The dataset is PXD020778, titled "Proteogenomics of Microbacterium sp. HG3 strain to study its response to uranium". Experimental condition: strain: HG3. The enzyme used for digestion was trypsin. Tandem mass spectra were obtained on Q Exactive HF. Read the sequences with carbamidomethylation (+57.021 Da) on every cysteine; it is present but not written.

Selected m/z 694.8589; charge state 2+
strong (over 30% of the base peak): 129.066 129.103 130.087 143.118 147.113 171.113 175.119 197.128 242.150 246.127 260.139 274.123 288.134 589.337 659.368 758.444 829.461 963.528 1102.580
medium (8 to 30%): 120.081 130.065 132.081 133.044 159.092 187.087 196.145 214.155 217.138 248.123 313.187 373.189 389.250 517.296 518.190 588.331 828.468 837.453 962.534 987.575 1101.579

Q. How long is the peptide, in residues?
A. 13 residues long.

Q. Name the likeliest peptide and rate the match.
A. TWDDIVAAGEAIK (99%)

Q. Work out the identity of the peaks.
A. 147.11 is y1; 517.30 is y5; 588.33 is y6; 659.37 is y7; 758.44 is y8; 1101.58 is y11; 288.13 is b2; 518.19 is b4; 129.10 is y1-H2O; 130.09 is y1-NH3; 260.14 is a2; 242.15 is internal-VAA; 159.09 is W immonium

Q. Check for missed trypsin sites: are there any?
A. There are none.